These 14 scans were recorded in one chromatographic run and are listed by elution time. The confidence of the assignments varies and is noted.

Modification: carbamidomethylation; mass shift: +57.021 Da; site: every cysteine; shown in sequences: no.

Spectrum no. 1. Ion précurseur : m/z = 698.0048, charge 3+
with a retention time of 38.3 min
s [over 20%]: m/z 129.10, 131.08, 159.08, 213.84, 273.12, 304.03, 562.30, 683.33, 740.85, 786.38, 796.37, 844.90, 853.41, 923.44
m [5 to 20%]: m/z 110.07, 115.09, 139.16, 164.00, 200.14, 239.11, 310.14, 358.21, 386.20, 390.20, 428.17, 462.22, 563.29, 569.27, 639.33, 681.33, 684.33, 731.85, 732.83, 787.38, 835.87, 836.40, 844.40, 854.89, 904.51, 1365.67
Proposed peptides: {"SANLPQN(deam)SQNLHSHTANTR picked at isotope +1": "90%"}
Matched peaks: 853.41 -> y15²⁺; 273.12 -> b3; 740.85 -> y13²⁺; 786.38 -> y7; 683.33 -> y12²⁺; 923.44 -> y8; 796.37 -> y14-NH3²⁺; 844.90 -> y15-NH3²⁺; 131.08 -> a2; 159.08 -> b2; 562.30 -> y5; 358.21 -> a4; 844.40 -> y15-H2O²⁺; 110.07 -> Imm-H; 1365.67 -> y12; 386.20 -> b4; 239.11 -> int HT; 462.22 -> y8²⁺; 390.20 -> y3; 731.85 -> y13-H2O²⁺; 681.33 -> y6-H2O

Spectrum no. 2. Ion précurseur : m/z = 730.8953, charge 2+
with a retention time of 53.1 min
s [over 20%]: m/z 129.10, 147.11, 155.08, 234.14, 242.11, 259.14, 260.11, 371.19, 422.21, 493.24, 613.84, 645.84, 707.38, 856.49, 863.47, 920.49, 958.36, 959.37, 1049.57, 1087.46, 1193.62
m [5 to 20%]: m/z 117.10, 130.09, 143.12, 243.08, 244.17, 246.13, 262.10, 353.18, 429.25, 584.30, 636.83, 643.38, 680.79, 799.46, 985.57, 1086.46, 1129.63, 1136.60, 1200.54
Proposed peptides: {"VAPGSKGGVTIAGM(ox)AK picked at isotope +1": "80%"}
Matched peaks: 920.49 -> y10; 129.10 -> y1-H2O; 856.49 -> y10-CH4SO; 707.38 -> y7; 242.11 -> int PGS; 493.24 -> y5; 147.11 -> y1; 863.47 -> y9; 422.21 -> y4; 130.09 -> y1-NH3; 799.46 -> y9-CH4SO; 643.38 -> y7-CH4SO; 143.12 -> a2; 636.83 -> y14-NH3²⁺; 429.25 -> y5-CH4SO

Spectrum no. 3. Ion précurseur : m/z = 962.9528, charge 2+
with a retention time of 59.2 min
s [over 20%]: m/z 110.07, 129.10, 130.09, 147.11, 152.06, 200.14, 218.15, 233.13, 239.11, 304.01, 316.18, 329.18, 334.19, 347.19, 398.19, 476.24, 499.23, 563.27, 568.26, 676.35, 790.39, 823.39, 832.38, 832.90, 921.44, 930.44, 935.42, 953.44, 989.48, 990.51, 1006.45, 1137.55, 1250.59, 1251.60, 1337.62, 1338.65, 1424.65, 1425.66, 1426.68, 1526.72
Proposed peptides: {"M(ox)LHTSSNFAQNLSEEAK picked at isotope +2": "98%"}
Matched peaks: 110.07 -> Imm-H; 218.15 -> y2; 563.27 -> y5; 398.19 -> b3; 1425.66 -> y13 iso1; 334.19 -> b3-CH4SO; 823.39 -> y15-NH3²⁺; 239.11 -> int HT; 129.10 -> y1-H2O; 147.11 -> y1; 329.18 -> y3-H2O; 233.13 -> a2; 790.39 -> y7; 476.24 -> y4; 953.44 -> precursor-NH3²⁺; 676.35 -> y6; 347.19 -> y3; 989.48 -> y9; 1424.65 -> y13; 130.09 -> y1-NH3; 499.23 -> b4; 1251.60 -> y11 iso1; 568.26 -> b5-H2O; 200.14 -> y2-H2O; 1250.59 -> y11; 1337.62 -> y12

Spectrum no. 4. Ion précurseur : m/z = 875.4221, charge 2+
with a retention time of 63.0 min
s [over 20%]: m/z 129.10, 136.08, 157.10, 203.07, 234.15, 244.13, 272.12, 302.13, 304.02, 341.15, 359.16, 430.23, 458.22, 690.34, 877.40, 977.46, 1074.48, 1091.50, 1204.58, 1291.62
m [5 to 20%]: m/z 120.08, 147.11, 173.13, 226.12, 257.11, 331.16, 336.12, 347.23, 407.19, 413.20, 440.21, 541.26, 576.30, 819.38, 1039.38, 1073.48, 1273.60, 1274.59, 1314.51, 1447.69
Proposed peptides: {"SDVGVSINTGEGGNDISK picked at isotope +1": "99%"}
Matched peaks: 359.16 -> b4; 1091.50 -> y11; 1291.62 -> y13; 977.46 -> y10; 690.34 -> y7; 129.10 -> y1-H2O; 244.13 -> int GVS; 1204.58 -> y12; 341.15 -> b4-H2O; 430.23 -> a5; 234.15 -> y2; 458.22 -> b5; 302.13 -> b3; 1074.48 -> y11-NH3; 203.07 -> b2; 272.12 -> int DVG; 157.10 -> int VG; 1274.59 -> y13-NH3; 819.38 -> y8; 147.11 -> y1; 331.16 -> a4; 1273.60 -> y13-H2O; 226.12 -> int GVS-H2O; 440.21 -> b5-H2O; 576.30 -> y5; 347.23 -> y3; 1073.48 -> y11-H2O

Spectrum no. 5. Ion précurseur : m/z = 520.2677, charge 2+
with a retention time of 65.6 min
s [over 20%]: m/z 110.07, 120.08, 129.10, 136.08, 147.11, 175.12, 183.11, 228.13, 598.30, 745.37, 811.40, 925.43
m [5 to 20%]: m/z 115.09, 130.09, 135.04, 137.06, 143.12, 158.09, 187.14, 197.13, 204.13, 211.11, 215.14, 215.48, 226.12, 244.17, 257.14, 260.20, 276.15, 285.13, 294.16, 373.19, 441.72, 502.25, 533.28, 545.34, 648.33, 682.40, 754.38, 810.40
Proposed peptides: {"LNYNNLMR picked at isotope +2": "55%"}
Matched peaks: 811.40 -> y6 iso1; 175.12 -> y1; 136.08 -> Imm-Y; 228.13 -> b2; 211.11 -> b2-NH3; 810.40 -> y6; 533.28 -> y4; 158.09 -> y1-NH3; 373.19 -> b3-H2O

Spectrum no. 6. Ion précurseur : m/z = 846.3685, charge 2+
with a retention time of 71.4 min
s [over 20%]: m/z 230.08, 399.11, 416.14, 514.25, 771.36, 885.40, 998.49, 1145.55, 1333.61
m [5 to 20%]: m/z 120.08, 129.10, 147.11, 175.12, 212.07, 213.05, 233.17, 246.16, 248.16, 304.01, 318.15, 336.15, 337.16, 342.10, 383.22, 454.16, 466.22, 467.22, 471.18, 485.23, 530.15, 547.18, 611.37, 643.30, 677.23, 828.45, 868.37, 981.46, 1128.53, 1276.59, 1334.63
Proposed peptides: {"NN(deam)EGMFINQEMHAR": "95%"}
Matched peaks: 885.40 -> y7; 1145.55 -> y9; 998.49 -> y8; 230.08 -> b2; 1333.61 -> y11; 399.11 -> b4-NH3; 416.14 -> b4; 514.25 -> y4; 771.36 -> y6; 868.37 -> y7-NH3; 643.30 -> y5; 383.22 -> y3; 246.16 -> y2; 175.12 -> y1; 1276.59 -> y10; 530.15 -> b5-NH3; 120.08 -> Imm-F; 213.05 -> b2-NH3; 1128.53 -> y9-NH3; 485.23 -> int INQE; 981.46 -> y8-NH3; 342.10 -> b3-NH3; 212.07 -> b2-H2O; 677.23 -> b6-NH3

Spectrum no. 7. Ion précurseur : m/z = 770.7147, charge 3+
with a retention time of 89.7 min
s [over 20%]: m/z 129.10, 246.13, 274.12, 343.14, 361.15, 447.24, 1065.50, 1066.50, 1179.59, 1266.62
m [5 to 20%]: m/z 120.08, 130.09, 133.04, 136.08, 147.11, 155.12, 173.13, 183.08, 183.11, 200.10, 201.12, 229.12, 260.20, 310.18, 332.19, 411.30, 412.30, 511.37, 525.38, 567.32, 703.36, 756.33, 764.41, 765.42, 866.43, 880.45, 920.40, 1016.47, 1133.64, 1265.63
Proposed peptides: {"AQNETKDTQISNLYEEIANK picked at isotope +1": "90%"}
Matched peaks: 129.10 -> y1-H2O; 136.08 -> Imm-Y; 147.11 -> y1; 866.43 -> y7; 200.10 -> b2; 1016.47 -> b9; 332.19 -> y3; 703.36 -> y6; 183.08 -> b2-NH3; 130.09 -> y1-NH3

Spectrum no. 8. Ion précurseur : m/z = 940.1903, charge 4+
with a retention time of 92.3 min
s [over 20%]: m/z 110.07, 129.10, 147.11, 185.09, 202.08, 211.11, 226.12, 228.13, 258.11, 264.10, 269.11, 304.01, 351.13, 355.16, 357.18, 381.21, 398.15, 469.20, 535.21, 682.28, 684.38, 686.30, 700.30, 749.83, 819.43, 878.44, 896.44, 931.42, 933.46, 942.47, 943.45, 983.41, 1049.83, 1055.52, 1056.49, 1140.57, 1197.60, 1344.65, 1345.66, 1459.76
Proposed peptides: {"ETPQLHLLQDEIHSNQPQDSQKEPQENIESNM picked at isotope +1": "50%", "ETPQLHLLQDEIHSNQPQDSQKEPQEN(deam)IESNM": "5%"}
The extra dalton could be deamidation or an isotope peak.
Matched peaks (first sequence): 942.47 -> b16²⁺; 933.46 -> b16-H2O²⁺; 264.10 -> y2; 819.43 -> b7; 351.13 -> y3; 110.07 -> Imm-H; 878.44 -> b15²⁺

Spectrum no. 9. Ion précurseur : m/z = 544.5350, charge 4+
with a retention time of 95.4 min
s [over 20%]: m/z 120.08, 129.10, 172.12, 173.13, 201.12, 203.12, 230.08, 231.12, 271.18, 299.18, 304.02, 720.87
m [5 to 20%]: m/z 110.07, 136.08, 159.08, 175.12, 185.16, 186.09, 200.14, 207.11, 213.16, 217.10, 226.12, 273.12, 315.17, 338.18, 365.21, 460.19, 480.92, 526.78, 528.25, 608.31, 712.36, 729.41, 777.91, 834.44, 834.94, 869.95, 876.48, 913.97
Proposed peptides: {"SLFSANIPQYHLNLDRER picked at isotope +2": "90%"}
Matched peaks: 720.87 -> y11²⁺; 120.08 -> Imm-F; 173.13 -> a2; 201.12 -> b2; 480.92 -> y11³⁺; 136.08 -> Imm-Y; 712.36 -> y11-NH3²⁺; 110.07 -> Imm-H; 834.94 -> y13²⁺ iso1; 175.12 -> y1; 186.09 -> int AN; 273.12 -> int SAN; 869.95 -> y14²⁺; 608.31 -> y9²⁺; 226.12 -> int PQ; 834.44 -> y13²⁺; 526.78 -> y8²⁺; 159.08 -> int SA

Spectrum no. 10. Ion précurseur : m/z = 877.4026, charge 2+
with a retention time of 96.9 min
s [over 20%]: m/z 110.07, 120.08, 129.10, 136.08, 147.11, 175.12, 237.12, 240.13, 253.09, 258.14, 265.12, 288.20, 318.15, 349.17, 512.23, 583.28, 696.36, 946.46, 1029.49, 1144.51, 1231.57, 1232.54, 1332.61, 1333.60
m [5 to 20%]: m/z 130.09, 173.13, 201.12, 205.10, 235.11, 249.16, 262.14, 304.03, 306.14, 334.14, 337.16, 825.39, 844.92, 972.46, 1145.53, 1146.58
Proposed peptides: {"GSLYTSDGFEIAYSDK picked at isotope +1": "99%"}
Matched peaks: 136.08 -> Imm-Y; 240.13 -> b3-H2O; 583.28 -> y5; 512.23 -> y4; 1332.61 -> y12; 129.10 -> y1-H2O; 349.17 -> y3; 1231.57 -> y11; 147.11 -> y1; 1144.51 -> y10; 1029.49 -> y9; 120.08 -> Imm-F; 265.12 -> int YT; 696.36 -> y6; 258.14 -> b3; 237.12 -> int YT-CO; 201.12 -> int SL; 334.14 -> int GFE; 262.14 -> y2; 825.39 -> y7; 130.09 -> y1-NH3; 173.13 -> int SL-CO; 205.10 -> int GF; 972.46 -> y8; 235.11 -> int AY

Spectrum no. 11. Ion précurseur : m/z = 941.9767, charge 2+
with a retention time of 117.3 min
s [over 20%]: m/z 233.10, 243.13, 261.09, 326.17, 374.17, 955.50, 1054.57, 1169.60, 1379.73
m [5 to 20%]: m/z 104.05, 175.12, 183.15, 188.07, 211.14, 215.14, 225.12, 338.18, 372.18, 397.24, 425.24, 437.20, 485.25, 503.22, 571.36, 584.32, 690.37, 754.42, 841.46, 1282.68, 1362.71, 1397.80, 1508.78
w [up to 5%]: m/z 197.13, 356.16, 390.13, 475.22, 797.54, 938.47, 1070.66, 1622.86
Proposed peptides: {"MELEPLDVNSGIVFYR picked at isotope +1": "99%"}
Matched peaks: 1379.73 -> y12; 261.09 -> b2; 955.50 -> y8; 1054.57 -> y9; 374.17 -> b3; 1169.60 -> y10; 243.13 -> int EL; 326.17 -> int PLD; 233.10 -> a2; 183.15 -> int PL-CO; 841.46 -> y7; 485.25 -> y3; 584.32 -> y4; 754.42 -> y6; 690.37 -> y12²⁺; 1282.68 -> y11; 215.14 -> int EL-CO; 175.12 -> y1; 1508.78 -> y13; 211.14 -> int PL; 503.22 -> b4; 104.05 -> Imm-M; 338.18 -> y2; 425.24 -> int PLDV; 1362.71 -> y12-NH3; 372.18 -> int ELE; 225.12 -> int EL-H2O; 938.47 -> y8-NH3; 475.22 -> a4; 356.16 -> b3-H2O

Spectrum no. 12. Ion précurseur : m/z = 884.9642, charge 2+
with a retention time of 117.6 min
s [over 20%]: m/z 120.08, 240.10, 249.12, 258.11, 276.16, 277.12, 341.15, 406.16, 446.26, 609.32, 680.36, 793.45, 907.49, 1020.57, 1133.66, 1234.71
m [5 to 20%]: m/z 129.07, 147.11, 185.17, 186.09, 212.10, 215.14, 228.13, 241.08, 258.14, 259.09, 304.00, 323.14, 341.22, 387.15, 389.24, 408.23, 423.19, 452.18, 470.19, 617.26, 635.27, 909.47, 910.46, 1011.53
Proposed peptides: {"FEEQTILNIAYGLEK picked at isotope +1": "99%"}
Matched peaks: 1020.57 -> y9; 277.12 -> b2; 249.12 -> a2; 120.08 -> Imm-F; 680.36 -> y6; 609.32 -> y5; 907.49 -> y8; 446.26 -> y4; 1133.66 -> y10; 1234.71 -> y11; 406.16 -> b3; 793.45 -> y7; 240.10 -> int EQ-H2O; 258.11 -> int EQ; 276.16 -> y2; 228.13 -> int LN; 258.14 -> y2-H2O; 241.08 -> int EE-H2O; 617.26 -> b5-H2O; 635.27 -> b5; 341.22 -> int ILN; 147.11 -> y1; 259.09 -> int EE; 389.24 -> y3; 387.15 -> int EEQ; 215.14 -> int TI

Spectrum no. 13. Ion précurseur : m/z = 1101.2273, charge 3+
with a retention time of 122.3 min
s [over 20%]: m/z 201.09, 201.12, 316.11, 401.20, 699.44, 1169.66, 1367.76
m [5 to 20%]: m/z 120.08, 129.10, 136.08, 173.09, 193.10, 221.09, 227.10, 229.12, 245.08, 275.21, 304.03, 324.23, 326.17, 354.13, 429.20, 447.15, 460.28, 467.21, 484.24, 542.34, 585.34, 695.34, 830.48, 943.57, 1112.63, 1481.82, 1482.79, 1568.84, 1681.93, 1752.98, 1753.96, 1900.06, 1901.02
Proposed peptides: {"AEDIMGMNESPLIFALSNPTPEIMPEVVKK picked at isotope +1": "90%"}
Matched peaks: 316.11 -> b3; 1367.76 -> y12; 1169.66 -> y10; 699.44 -> y6; 401.20 -> a4; 201.12 -> int LS; 201.09 -> b2; 429.20 -> b4; 830.48 -> y7; 1568.84 -> y14; 173.09 -> a2; 275.21 -> y2; 129.10 -> y1-H2O; 1481.82 -> y13; 120.08 -> Imm-F; 227.10 -> int PE; 943.57 -> y8; 585.34 -> y10²⁺; 1681.93 -> y15; 245.08 -> int ED; 326.17 -> int PEV; 324.23 -> int PLI; 542.34 -> int PLIFA; 229.12 -> int DI

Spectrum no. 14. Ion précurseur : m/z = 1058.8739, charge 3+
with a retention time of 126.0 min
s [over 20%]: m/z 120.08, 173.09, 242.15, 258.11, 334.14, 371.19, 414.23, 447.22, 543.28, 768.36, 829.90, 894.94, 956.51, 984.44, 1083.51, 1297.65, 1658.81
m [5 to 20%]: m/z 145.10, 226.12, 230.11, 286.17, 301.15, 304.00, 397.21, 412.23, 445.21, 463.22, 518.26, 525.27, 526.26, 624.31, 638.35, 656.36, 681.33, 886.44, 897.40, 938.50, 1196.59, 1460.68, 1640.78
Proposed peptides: {"TALQELTQAIFGEIPTYTLVSESGPDHQK picked at isotope +1": "99%"}
Matched peaks: 1658.81 -> y15; 984.44 -> y9; 829.90 -> y15²⁺; 1083.51 -> y10; 334.14 -> int FGE; 543.28 -> b5; 768.36 -> y7; 173.09 -> b2; 414.23 -> b4; 1297.65 -> y12; 242.15 -> int LQ; 956.51 -> b9; 371.19 -> int LQE; 120.08 -> Imm-F; 447.22 -> int IFGE; 258.11 -> int QE; 1196.59 -> y11; 301.15 -> int TQA; 681.33 -> y6; 638.35 -> b6-H2O; 656.36 -> b6; 286.17 -> b3; 525.27 -> b5-H2O; 897.40 -> y8; 1640.78 -> y15-H2O; 412.23 -> y3; 230.11 -> int TQ; 886.44 -> y16²⁺; 938.50 -> b9-H2O; 145.10 -> a2; 463.22 -> int PTYT; 624.31 -> y5; 1460.68 -> y13; 397.21 -> b4-NH3

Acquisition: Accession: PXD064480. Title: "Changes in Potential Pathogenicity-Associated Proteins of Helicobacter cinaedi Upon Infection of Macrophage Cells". The analysed material came from Helicobacter cinaedi CCUG 18818 = ATCC BAA-847. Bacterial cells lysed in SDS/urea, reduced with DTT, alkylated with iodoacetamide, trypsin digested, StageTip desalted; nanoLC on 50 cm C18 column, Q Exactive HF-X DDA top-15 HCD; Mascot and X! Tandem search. Recorded for this sample: strain: ATCC BAA-847. The enzyme used for digestion was trypsin.